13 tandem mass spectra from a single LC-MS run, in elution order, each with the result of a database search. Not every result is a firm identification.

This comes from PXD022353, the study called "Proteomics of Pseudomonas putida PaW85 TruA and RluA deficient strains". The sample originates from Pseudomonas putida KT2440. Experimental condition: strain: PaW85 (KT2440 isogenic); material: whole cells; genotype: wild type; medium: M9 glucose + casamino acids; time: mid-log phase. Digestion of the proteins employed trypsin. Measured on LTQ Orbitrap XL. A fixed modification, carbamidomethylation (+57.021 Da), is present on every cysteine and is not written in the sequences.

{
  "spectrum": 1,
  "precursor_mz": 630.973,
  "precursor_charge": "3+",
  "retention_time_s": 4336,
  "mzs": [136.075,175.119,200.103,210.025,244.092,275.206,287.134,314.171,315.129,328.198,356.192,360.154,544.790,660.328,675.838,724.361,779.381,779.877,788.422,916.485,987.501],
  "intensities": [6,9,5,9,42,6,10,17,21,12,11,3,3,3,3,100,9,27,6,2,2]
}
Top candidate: AGDAQPFDTAQKEEVQR selected as M+1
Estimated confidence: secure, 99%
Assigned peaks: {"175.119": "y(1)", "200.103": "internal-AQ", "244.092": "b(3)", "287.134": "a(4)", "315.129": "b(4)", "328.198": "internal-AQK", "360.154": "internal-PFD", "544.790": "y(9) 2+", "660.328": "y(5)", "675.838": "y(11) 2+", "724.361": "y(12) 2+", "779.381": "y(13)-H2O 2+", "779.877": "y(13)-NH3 2+", "788.422": "y(6)", "916.485": "y(7)"}

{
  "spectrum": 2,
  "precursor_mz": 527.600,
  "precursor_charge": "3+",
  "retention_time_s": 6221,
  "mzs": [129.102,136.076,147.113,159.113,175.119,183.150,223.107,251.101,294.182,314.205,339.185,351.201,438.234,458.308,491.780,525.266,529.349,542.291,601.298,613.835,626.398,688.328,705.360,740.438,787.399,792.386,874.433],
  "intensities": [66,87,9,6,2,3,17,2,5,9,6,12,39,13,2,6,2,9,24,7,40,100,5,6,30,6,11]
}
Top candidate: AKVENYSVSYSGFK selected as M+2
Estimated confidence: secure, 99%
Assigned peaks: {"129.102": "y(1)-H2O", "136.076": "imm(Y)", "147.113": "y(1)", "223.107": "internal-YS-CO", "251.101": "internal-YS", "294.182": "y(2)", "351.201": "y(3)", "438.234": "y(4)", "525.266": "b(5)-NH3", "542.291": "b(5)", "601.298": "y(5)", "688.328": "y(6)", "705.360": "b(6)", "787.399": "y(7)", "792.386": "b(7)", "874.433": "y(8)"}

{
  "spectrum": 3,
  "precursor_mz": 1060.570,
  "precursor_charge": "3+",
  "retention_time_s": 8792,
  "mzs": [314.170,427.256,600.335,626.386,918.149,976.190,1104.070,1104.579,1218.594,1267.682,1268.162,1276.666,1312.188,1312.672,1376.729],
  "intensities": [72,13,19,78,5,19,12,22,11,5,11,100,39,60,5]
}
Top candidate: AIEIKAPTFPESVADGTVATWHKKPGEAVK selected as M+2
Estimated confidence: uncertain, 60%
Assigned peaks: {"314.170": "b(3)", "427.256": "b(4)", "600.335": "y(6)", "626.386": "b(6)", "1104.070": "y(21) 2+", "1104.579": "y(21) 2+ iso1", "1268.162": "y(24)-NH3 2+", "1276.666": "y(24) 2+", "1312.188": "y(25) 2+"}

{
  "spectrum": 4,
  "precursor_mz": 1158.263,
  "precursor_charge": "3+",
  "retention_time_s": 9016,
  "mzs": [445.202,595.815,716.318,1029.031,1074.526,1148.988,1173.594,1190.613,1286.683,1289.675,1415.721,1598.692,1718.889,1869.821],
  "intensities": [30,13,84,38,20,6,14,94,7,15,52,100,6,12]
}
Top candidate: AQISDKTCAVVIEPIQGESGVVPADKAYLEGAR selected as M+1
Estimated confidence: uncertain, 60%
Assigned peaks: {"595.815": "y(11) 2+", "1029.031": "y(20) 2+", "1074.526": "b(10)", "1173.594": "b(11)", "1190.613": "y(11)", "1286.683": "b(12)", "1289.675": "y(12)", "1415.721": "b(13)", "1718.889": "y(17)"}

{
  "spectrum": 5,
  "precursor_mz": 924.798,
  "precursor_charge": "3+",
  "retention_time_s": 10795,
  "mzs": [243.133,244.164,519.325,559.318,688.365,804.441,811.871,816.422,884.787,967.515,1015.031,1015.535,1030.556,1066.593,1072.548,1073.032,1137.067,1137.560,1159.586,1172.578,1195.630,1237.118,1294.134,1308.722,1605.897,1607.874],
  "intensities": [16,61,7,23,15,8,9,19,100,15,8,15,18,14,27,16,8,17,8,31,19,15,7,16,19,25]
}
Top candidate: SVLEAEN[+0.9840]SAEREALLETLQEGQQVK
Estimated confidence: uncertain, 40%
Assigned peaks: {"559.318": "y(5)", "688.365": "y(6)", "816.422": "y(7)", "1015.031": "y(18) 2+", "1015.535": "y(18) 2+ iso1", "1030.556": "y(9)", "1072.548": "y(19) 2+", "1137.067": "y(20) 2+", "1137.560": "y(20) 2+ iso1", "1159.586": "y(10)", "1172.578": "y(21) 2+", "1237.118": "y(22) 2+"}

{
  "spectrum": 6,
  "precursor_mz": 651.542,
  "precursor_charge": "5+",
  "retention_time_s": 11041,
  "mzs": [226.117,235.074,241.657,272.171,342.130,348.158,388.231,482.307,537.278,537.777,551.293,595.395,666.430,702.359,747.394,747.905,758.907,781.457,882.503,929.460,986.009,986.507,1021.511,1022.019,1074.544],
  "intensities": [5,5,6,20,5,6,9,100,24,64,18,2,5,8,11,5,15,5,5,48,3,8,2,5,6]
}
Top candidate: LAEEEKPGAVHLELPEDIAAEQTDALPIPR selected as M+2
Estimated confidence: probable, 90%
Assigned peaks: {"226.117": "internal-PGA", "241.657": "y(4) 2+", "272.171": "y(2)", "342.130": "internal-PED", "482.307": "y(4)", "595.395": "y(5)", "666.430": "y(6)", "702.359": "b(13) 2+", "758.907": "b(14) 2+", "781.457": "y(7)", "882.503": "y(8)", "929.460": "b(17) 2+", "986.009": "b(18) 2+", "986.507": "b(18) 2+ iso1", "1021.511": "b(19) 2+", "1022.019": "b(19) 2+ iso1"}

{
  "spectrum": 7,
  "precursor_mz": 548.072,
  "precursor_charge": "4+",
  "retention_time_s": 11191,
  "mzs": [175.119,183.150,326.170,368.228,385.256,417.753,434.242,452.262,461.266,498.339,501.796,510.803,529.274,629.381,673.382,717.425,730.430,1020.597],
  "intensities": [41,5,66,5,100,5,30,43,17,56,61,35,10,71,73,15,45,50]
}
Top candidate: RLLVGGHTSVPLDLTMIPLR selected as M+1
Estimated confidence: probable, 90%
Assigned peaks: {"175.119": "y(1)", "326.170": "internal-PLD", "368.228": "y(3)-NH3", "385.256": "y(3)", "417.753": "b(8) 2+", "452.262": "b(9)-H2O 2+", "461.266": "b(9) 2+", "498.339": "y(4)", "501.796": "b(10)-H2O 2+", "510.803": "b(10) 2+", "629.381": "y(5)", "673.382": "b(13) 2+", "730.430": "y(6)", "1020.597": "b(10)"}

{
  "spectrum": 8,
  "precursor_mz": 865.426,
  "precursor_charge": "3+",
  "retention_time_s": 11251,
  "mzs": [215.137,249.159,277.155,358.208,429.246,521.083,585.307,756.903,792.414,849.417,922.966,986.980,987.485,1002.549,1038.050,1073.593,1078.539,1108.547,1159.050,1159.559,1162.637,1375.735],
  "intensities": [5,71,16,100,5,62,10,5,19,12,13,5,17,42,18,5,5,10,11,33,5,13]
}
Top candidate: YLTNEQFDQWVRPENMLAPGGK selected as M+1
Estimated confidence: probable, 85%
Assigned peaks: {"215.137": "internal-LT", "249.159": "a(2)", "277.155": "b(2)", "358.208": "y(4)", "429.246": "y(5)", "585.307": "y(11) 2+", "849.417": "y(15) 2+", "922.966": "y(16) 2+", "986.980": "y(17) 2+", "987.485": "y(17) 2+ iso1", "1108.547": "y(19) 2+", "1159.050": "y(20) 2+", "1159.559": "y(20) 2+ iso1"}

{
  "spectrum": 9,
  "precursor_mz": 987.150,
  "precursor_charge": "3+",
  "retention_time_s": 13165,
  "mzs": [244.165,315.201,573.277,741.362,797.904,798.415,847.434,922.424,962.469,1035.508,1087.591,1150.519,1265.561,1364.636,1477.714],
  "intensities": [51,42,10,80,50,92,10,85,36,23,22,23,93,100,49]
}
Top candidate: MVGREPKPGDSPMVIVDDIGEGLDFER selected as M+1
Estimated confidence: probable, 90%
Assigned peaks: {"573.277": "b(5)", "741.362": "b(14) 2+", "797.904": "b(15) 2+", "798.415": "b(7)", "847.434": "b(16) 2+", "922.424": "y(8)", "962.469": "b(18) 2+", "1035.508": "y(9)", "1150.519": "y(10)", "1265.561": "y(11)", "1364.636": "y(12)", "1477.714": "y(13)"}

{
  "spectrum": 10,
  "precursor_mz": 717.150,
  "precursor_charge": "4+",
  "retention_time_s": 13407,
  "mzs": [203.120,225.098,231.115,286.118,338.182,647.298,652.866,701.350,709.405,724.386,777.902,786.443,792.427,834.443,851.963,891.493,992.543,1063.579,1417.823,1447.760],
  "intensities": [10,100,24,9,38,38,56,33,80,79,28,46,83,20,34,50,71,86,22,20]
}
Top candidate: SHLGTDEKPLLIIPGMVATVDIMTGKK selected as M+1
Estimated confidence: probable, 90%
Assigned peaks: {"203.120": "internal-MV-CO", "225.098": "b(2)", "231.115": "internal-MV", "338.182": "b(3)", "652.866": "b(12) 2+", "709.405": "b(13) 2+", "724.386": "y(14) 2+", "786.443": "b(15) 2+", "792.427": "y(7)", "851.963": "b(16) 2+", "891.493": "y(8)", "992.543": "y(9)", "1063.579": "y(10)", "1447.760": "y(14)"}

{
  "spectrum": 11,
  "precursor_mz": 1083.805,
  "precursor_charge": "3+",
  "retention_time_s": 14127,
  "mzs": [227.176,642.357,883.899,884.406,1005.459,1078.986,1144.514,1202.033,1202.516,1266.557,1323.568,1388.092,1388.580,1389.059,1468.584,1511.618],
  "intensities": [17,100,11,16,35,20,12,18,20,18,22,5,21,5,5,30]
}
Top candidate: LLSCEDQDMFGWFMERTESEDPELQR selected as M+1
Estimated confidence: probable, 90%
Assigned peaks: {"227.176": "b(2)", "642.357": "y(5)", "883.899": "y(14) 2+", "884.406": "y(14) 2+ iso1", "1005.459": "y(16) 2+", "1078.986": "y(17) 2+", "1144.514": "y(18) 2+", "1202.033": "y(19) 2+", "1323.568": "y(21) 2+", "1388.092": "y(22) 2+", "1511.618": "y(24) 2+"}

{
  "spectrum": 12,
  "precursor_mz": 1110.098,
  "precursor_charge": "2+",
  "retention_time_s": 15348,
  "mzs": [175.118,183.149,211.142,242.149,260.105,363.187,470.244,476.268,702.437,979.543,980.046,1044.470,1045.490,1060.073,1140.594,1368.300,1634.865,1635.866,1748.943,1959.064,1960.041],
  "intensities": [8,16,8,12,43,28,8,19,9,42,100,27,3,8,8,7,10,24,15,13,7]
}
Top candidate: VCPILNDEKFALDLLLSEK selected as M+2
Estimated confidence: probable, 85%
Assigned peaks: {"260.105": "b(2)", "363.187": "y(3)", "470.244": "b(4)", "476.268": "y(4)", "702.437": "y(6)", "979.543": "y(17) 2+", "980.046": "y(17) 2+ iso1", "1634.865": "y(14)", "1635.866": "y(14) iso1"}

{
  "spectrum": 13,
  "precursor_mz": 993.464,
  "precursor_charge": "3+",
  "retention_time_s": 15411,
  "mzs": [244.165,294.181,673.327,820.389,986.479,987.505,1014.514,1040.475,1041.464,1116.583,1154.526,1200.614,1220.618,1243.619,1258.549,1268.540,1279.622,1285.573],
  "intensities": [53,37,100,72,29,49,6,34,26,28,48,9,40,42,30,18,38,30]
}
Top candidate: FIWGTFADAN[+0.9840]GSPITIMNGYFPQGESR selected as M+1
Estimated confidence: uncertain, 50%
Other possibilities: FIWGTFADADGSPITIMNGYFPQGESR selected as M+1 - outside chance, 10%
Assigned peaks under the best match: {"673.327": "y(6)", "820.389": "y(7)", "1040.475": "y(9)", "1154.526": "y(10)", "1268.540": "b(12)", "1285.573": "y(11)"}